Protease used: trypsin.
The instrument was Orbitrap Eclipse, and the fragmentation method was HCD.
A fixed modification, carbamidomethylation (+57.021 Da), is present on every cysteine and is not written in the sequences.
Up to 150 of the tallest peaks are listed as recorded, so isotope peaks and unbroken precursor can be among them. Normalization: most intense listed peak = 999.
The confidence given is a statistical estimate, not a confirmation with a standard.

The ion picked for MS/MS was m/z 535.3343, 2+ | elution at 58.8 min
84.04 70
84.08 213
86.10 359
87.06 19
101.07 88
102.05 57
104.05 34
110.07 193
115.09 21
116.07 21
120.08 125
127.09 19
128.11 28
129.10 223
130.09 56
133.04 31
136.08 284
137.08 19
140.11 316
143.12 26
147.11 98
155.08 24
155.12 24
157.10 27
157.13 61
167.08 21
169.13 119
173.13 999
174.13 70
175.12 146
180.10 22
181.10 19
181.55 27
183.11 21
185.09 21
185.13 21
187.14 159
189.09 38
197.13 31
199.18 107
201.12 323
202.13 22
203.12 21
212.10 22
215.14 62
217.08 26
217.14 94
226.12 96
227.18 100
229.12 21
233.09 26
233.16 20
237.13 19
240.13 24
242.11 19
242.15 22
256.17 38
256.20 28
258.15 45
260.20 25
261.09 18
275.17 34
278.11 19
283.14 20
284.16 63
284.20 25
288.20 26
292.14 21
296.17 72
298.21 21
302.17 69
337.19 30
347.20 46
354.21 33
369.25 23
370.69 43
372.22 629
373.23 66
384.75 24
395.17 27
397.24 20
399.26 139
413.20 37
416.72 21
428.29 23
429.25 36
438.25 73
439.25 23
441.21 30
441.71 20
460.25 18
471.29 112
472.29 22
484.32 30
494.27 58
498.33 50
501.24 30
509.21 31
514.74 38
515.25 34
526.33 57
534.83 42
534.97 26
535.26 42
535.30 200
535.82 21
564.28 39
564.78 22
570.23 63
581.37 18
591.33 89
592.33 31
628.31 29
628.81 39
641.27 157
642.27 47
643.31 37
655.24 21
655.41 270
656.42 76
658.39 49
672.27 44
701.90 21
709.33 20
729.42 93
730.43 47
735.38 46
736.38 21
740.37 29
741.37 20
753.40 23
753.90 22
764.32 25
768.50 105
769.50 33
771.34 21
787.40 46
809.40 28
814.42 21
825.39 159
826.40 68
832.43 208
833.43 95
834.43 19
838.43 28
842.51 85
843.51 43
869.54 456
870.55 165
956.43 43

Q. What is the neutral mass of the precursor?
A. Multiplying (m/z − 1.00728) by 2 gives a neutral mass of 1068.654 Da.

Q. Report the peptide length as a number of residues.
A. Residues: 9.

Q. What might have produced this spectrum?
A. TVTIK(prop)VPQK (fairly high)

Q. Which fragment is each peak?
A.
147.11: y1 +K
275.17: y2 +Q
372.22: y3 +P
471.29: y4 +V
655.41: y5 +K(prop)
768.50: y6 +I
384.75: y6^2+
869.54: y7 +T
201.12: b2 +TV
302.17: b3 +T
129.10: y1-H2O
130.09: y1-NH3
258.15: y2-NH3
354.21: y3-H2O
183.11: b2-H2O
284.16: b3-H2O
397.24: b4-H2O
581.37: b5-H2O
173.13: a2
526.33: parent-H2O^2+
169.13: internal-VP-CO
187.14: internal-TI-CO
197.13: internal-VP
215.14: internal-TI
226.12: internal-PQ
256.20: internal-K(prop)V-CO
284.20: internal-K(prop)V
298.21: internal-IK(prop)
399.26: internal-TIK(prop)
498.33: internal-VTIK(prop)
84.04: imm Q-NH3
84.08: imm K-NH3
86.10: imm L/I
101.07: imm Q
174.13: a2 iso1
202.13: b2 iso1
373.23: y3 iso1
472.29: y4 iso1
656.42: y5 iso1
769.50: y6 iso1
870.55: y7 iso1

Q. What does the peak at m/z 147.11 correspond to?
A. The peak at m/z 147.11 is y1: the last residue (K), charge 1+.

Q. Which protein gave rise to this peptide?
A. Aldehyde dehydrogenase X, mitochondrial (ALDH1B1, P30837, Homo sapiens), residues 507 to 515.

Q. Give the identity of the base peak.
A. The peak at m/z 173.13 is assigned to a2, which represents the first 2 residues (TV), charge 1+, minus CO.